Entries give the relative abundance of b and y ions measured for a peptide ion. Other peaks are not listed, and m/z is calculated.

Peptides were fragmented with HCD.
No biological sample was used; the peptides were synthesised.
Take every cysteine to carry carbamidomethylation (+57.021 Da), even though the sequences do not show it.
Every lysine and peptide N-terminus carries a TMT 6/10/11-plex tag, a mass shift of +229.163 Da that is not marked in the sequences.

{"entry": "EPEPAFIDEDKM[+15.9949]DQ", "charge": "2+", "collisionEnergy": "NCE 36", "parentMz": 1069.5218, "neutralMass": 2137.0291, "mzs": [359.213, 456.266, 585.308, 682.361, 753.398, 766.397, 777.371, 865.456, 881.424, 900.466, 996.487, 1010.466, 1013.551, 1125.493, 1128.578, 1238.577, 1257.620, 1372.647, 1385.646, 1553.735, 1779.831], "intensities": [100, 9, 44, 2, 10, 6, 2, 7, 3, 9, 2, 3, 4, 4, 10, 1, 3, 10, 1, 3, 1], "assignment": ["b1", "b2", "b3", "b4", "b5", "y4", "y11++", "b11++", "y5", "b6", "b13++", "y6", "b7", "y7", "b8", "y8", "b9", "b10", "y9", "y11", "y13"]}

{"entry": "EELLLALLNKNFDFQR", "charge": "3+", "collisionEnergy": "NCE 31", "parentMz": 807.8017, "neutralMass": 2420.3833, "mzs": [175.119, 303.178, 359.213, 450.246, 488.255, 565.273, 592.325, 601.339, 649.346, 705.888, 712.341, 714.424, 762.430, 797.949, 798.510, 826.384, 827.508, 854.491, 855.532, 898.545, 911.033, 929.066, 967.575, 986.580, 1011.629, 1032.096, 1060.114, 1124.143, 1183.642, 1238.756, 1297.685, 1410.769, 1523.853, 1594.890], "intensities": [22, 2, 9, 68, 12, 4, 5, 10, 7, 8, 4, 18, 6, 9, 15, 6, 14, 12, 11, 21, 8, 8, 12, 100, 11, 13, 7, 24, 3, 2, 7, 3, 1, 1], "assignment": ["y1", "y2", "b1", "y3", "b2", "y4", "y7++", "b3", "y8++", "y9++", "y5", "b4", "y10++", "y11++", "b10++", "y6", "b5", "y12++", "b11++", "b6", "y13++", "b12++", "y14++", "b13++", "b7", "y15++", "b14++", "b15++", "y7", "b9", "y8", "y9", "y10", "y11"]}

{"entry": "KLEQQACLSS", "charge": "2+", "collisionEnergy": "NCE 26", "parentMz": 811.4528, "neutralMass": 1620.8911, "mzs": [193.082, 306.166, 466.197, 537.234, 543.340, 578.858, 587.428, 658.873, 700.512, 715.416, 758.932, 829.555, 957.613, 1085.672, 1156.709, 1316.740], "intensities": [2, 2, 4, 1, 19, 27, 4, 100, 3, 81, 66, 6, 4, 6, 7, 2], "assignment": ["y2", "y3", "y4", "y5", "b5++", "b6++", "b1", "b7++", "b2", "b8++", "b9++", "b3", "b4", "b5", "b6", "b7"]}

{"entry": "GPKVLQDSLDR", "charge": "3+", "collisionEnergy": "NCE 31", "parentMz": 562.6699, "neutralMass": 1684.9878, "mzs": [175.119, 287.192, 290.146, 371.255, 403.230, 420.789, 477.331, 490.262, 541.360, 598.874, 605.289, 642.390, 698.932, 700.409, 733.348, 756.445, 840.571, 846.432, 945.500], "intensities": [58, 5, 2, 5, 1, 15, 17, 46, 11, 94, 4, 18, 10, 9, 6, 100, 1, 7, 2], "assignment": ["y1", "b1", "y2", "b3++", "y3", "b4++", "b5++", "y4", "b6++", "b7++", "y5", "b8++", "b9++", "y10++", "y6", "b10++", "b4", "y7", "y8"]}

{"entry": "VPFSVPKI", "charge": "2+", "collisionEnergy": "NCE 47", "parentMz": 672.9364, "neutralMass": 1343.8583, "mzs": [329.239, 426.291, 489.360, 573.360, 586.413, 660.392, 685.481, 759.460, 772.513, 919.581, 1016.634], "intensities": [87, 4, 13, 6, 100, 12, 5, 2, 3, 1, 3], "assignment": ["b1", "b2", "y2", "b3", "y3", "b4", "y4", "b5", "y5", "y6", "y7"]}

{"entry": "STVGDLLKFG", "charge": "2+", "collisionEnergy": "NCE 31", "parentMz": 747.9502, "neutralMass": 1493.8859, "mzs": [317.202, 418.250, 517.318, 574.340, 580.366, 636.900, 689.367, 693.450, 710.434, 802.451, 806.534, 915.535, 921.561, 978.582, 1077.651, 1178.698], "intensities": [29, 24, 31, 11, 29, 100, 94, 19, 49, 20, 75, 21, 8, 33, 13, 13], "assignment": ["b1", "b2", "b3", "b4", "y3", "b8++", "b5", "y4", "b9++", "b6", "y5", "b7", "y6", "y7", "y8", "y9"]}

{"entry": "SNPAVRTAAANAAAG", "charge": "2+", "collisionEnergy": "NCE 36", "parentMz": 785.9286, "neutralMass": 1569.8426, "mzs": [147.076, 218.114, 317.202, 431.245, 478.280, 513.798, 549.317, 584.835, 599.335, 641.857, 677.375, 698.403, 712.894, 748.413, 873.454, 972.522, 1097.626, 1140.612, 1168.664, 1282.707, 1353.744], "intensities": [15, 4, 32, 41, 3, 7, 7, 15, 19, 76, 100, 20, 90, 40, 4, 4, 4, 34, 5, 5, 3], "assignment": ["y2", "y3", "b1", "b2", "b7++", "b8++", "b9++", "b10++", "b4", "b11++", "b12++", "b5", "b13++", "b14++", "y10", "y11", "b9", "y13", "b10", "b11", "b12"]}

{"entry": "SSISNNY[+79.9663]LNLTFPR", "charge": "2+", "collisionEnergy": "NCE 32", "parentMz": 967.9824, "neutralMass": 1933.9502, "mzs": [175.119, 272.172, 317.202, 404.234, 419.240, 517.318, 520.288, 604.350, 633.372, 718.393, 747.415, 832.436, 860.499, 1075.466, 1103.529, 1188.550, 1217.571, 1302.593, 1331.614, 1415.677, 1418.646, 1618.762, 1663.793], "intensities": [28, 100, 49, 61, 43, 70, 28, 27, 19, 15, 13, 13, 15, 20, 7, 17, 12, 12, 14, 11, 59, 14, 8], "assignment": ["y1", "y2", "b1", "b2", "y3", "b3", "y4", "b4", "y5", "b5", "y6", "b6", "y7", "b7", "y8", "b8", "y9", "b9", "y10", "b10", "y11", "y13", "b12"]}

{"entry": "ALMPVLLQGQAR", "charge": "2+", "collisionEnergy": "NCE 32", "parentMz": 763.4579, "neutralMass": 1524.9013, "mzs": [175.119, 246.156, 301.207, 414.291, 431.236, 491.296, 545.332, 559.295, 642.385, 672.379, 741.453, 785.463, 854.537, 884.531, 967.621, 981.584, 1095.680, 1112.625, 1152.701, 1225.708, 1280.760, 1351.797], "intensities": [12, 2, 38, 55, 4, 2, 72, 4, 2, 6, 17, 7, 20, 5, 12, 100, 8, 35, 3, 32, 3, 5], "assignment": ["y1", "y2", "b1", "b2", "y4", "y9++", "b3", "y5", "b4", "y6", "b5", "y7", "b6", "y8", "b7", "y9", "b8", "y10", "b9", "y11", "b10", "b11"]}

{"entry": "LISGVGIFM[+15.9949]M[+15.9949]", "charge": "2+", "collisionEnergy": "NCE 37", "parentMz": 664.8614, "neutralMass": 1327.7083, "mzs": [166.053, 313.089, 343.254, 456.338, 460.157, 543.370, 600.392, 699.460, 756.482, 869.566, 1016.634], "intensities": [18, 34, 17, 18, 12, 10, 27, 25, 100, 41, 11], "assignment": ["y1", "y2", "b1", "b2", "y3", "b3", "b4", "b5", "b6", "b7", "b8"]}

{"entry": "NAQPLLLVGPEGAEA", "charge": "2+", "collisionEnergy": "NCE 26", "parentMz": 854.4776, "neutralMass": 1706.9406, "mzs": [219.098, 347.156, 415.250, 543.309, 573.251, 630.273, 729.341, 753.446, 842.425, 866.530, 955.509, 979.614, 1078.682, 1135.704, 1165.646, 1361.799, 1489.858], "intensities": [2, 2, 2, 18, 18, 57, 12, 9, 12, 36, 1, 43, 100, 33, 4, 4, 2], "assignment": ["y2", "y4", "b2", "b3", "y6", "y7", "y8", "b5", "y9", "b6", "y10", "b7", "b8", "b9", "y12", "b11", "b13"]}

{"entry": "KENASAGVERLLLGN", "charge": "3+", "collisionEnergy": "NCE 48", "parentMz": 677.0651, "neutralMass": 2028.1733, "mzs": [133.061, 190.082, 294.218, 303.166, 358.739, 415.760, 451.279, 485.788, 494.795, 521.306, 530.314, 558.824, 587.428, 608.359, 672.880, 685.436, 814.478, 830.514, 901.551, 970.568, 988.583, 1059.620, 1116.641, 1128.637, 1199.674, 1313.717], "intensities": [13, 9, 11, 2, 33, 35, 16, 7, 32, 3, 25, 100, 7, 22, 18, 7, 2, 5, 3, 4, 3, 5, 7, 2, 3, 2], "assignment": ["y1", "y2", "b1++", "y3", "b2++", "b3++", "b4++", "y9++", "b5++", "y10++", "b6++", "b7++", "b1", "b8++", "b9++", "y6", "y7", "b3", "b4", "y9", "b5", "b6", "b7", "y11", "y12", "y13"]}

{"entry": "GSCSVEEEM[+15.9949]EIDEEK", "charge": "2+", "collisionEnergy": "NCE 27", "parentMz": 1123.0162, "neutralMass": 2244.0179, "mzs": [287.192, 374.224, 376.276, 505.318, 534.254, 621.286, 634.361, 720.355, 749.388, 849.397, 862.472, 978.440, 991.515, 1107.483, 1138.550, 1383.561, 1396.635, 1525.678, 1611.672], "intensities": [8, 8, 53, 33, 11, 8, 100, 25, 34, 29, 19, 21, 14, 27, 14, 7, 8, 7, 17], "assignment": ["b1", "b2", "y1", "y2", "b3", "b4", "y3", "b5", "y4", "b6", "y5", "b7", "y6", "b8", "y7", "b10", "y9", "y10", "b12"]}